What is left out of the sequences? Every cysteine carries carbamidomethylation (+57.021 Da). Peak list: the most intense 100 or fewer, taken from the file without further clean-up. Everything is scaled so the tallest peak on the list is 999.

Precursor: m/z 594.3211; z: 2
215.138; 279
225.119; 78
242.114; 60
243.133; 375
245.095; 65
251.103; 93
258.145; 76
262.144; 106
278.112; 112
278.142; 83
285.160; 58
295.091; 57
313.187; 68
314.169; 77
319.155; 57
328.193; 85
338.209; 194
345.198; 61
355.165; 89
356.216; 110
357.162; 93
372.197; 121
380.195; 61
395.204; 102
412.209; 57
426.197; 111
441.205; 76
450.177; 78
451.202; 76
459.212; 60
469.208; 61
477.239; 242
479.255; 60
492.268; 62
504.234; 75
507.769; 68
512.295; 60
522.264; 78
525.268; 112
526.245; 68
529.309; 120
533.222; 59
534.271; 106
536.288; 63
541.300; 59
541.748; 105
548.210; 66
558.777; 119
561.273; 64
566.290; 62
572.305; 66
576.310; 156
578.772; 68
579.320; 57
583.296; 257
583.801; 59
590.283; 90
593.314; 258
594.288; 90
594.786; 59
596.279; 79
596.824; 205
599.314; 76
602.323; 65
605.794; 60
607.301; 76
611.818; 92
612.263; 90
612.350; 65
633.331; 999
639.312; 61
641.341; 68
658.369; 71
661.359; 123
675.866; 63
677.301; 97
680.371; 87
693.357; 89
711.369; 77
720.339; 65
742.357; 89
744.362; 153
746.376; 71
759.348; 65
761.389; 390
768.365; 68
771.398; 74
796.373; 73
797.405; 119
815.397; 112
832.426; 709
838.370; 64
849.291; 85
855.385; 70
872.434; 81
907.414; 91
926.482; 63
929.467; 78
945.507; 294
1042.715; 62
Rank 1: ELLAQGVSQSR, 0.99
Modifications: none
Chemical formula: C49H86N16O18
Theoretical neutral mass: 1186.6306 Da
Error: -2.5 ppm
Observed mass: 1186.628 Da
Labelled peaks: a2 = 215.138, b2-H2O = 225.119, b2 = 243.133, LAQ internal = 313.187, b3-H2O = 338.209, b3 = 356.216, y3-H2O = 372.197, y4 = 477.239, y5 = 576.310, y6 = 633.331, y7-NH3 = 744.362, y7 = 761.389, y8-NH3 = 815.397, y8 = 832.426, b9 = 926.482, y9 = 945.507

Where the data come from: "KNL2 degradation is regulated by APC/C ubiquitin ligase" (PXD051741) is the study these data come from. The sample was obtained from Arabidopsis thaliana. Sample conditions: extract: IgG bead affinity purification, in-gel tryptic digest. Proteins were proteolysed with trypsin. The peptides were measured on maXis.